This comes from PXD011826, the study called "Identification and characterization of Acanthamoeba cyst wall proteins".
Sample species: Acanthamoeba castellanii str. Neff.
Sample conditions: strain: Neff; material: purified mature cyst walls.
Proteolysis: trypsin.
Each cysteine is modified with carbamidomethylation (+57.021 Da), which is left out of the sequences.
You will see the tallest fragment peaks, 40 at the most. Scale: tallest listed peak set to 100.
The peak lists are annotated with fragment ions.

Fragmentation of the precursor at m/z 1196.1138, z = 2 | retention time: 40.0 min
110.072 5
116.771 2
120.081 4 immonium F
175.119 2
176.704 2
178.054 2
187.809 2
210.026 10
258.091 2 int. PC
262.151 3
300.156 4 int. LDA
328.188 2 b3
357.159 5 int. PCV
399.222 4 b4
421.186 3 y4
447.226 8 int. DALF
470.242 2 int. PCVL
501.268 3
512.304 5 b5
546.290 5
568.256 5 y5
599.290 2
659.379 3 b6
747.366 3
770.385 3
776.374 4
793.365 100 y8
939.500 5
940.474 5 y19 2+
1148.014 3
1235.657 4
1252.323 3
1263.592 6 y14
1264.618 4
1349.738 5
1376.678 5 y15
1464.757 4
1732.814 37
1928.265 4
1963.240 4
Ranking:
1) VLDALFPCVLGGTAAIPGAFGCGK (0.90)
Theoretical neutral mass: 2390.2127 Da
Mass error: +0.2 ppm
Intensity explained: 58%
Bonds covered: 9 of 23
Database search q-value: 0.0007
Organism: Acanthamoeba castellanii